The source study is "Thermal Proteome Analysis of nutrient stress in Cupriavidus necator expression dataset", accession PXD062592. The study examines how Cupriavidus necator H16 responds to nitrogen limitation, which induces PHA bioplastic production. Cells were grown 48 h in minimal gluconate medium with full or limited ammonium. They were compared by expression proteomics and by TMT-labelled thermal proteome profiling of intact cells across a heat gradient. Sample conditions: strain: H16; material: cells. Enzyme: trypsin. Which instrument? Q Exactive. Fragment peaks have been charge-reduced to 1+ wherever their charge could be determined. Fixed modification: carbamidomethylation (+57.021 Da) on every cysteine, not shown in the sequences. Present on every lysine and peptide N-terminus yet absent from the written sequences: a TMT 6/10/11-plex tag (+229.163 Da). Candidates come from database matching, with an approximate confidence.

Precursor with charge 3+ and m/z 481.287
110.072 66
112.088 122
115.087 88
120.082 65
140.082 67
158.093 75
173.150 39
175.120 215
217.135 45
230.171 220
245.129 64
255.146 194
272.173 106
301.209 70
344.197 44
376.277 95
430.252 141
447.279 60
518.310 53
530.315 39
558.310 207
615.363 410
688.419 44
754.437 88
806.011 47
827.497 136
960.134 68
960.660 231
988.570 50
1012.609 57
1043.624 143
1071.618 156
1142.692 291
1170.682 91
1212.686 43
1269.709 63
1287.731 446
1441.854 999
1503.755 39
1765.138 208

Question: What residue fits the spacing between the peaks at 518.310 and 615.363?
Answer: The observed gap, 97.053, agrees with the residue mass of proline (P), 97.053.

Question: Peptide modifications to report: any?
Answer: None to report.

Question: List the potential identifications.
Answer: AEQIRPFVPR (confidence 0.99)

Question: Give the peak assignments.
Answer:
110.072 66 n/a
112.088 122 immonium R-NH3
115.087 88 n/a
120.082 65 immonium F
140.082 67 n/a
158.093 75 y1-NH3
173.150 39 n/a
175.120 215 y1
217.135 45 n/a
230.171 220 intact tag
245.129 64 n/a
255.146 194 y2-NH3
272.173 106 y2
301.209 70 b1
344.197 44 internal-PFV
376.277 95 n/a
430.252 141 b2
447.279 60 n/a
518.310 53 y4
530.315 39 a3
558.310 207 b3
615.363 410 y5
688.419 44 n/a
754.437 88 y6-NH3
806.011 47 n/a
827.497 136 b5
960.134 68 n/a
960.660 231 n/a
988.570 50 n/a
1012.609 57 y8
1043.624 143 a7
1071.618 156 b7
1142.692 291 a8
1170.682 91 b8
1212.686 43 n/a
1269.709 63 n/a
1287.731 446 n/a
1441.854 999 parent
1503.755 39 n/a
1765.138 208 n/a

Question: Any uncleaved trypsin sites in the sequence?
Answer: The peptide contains none.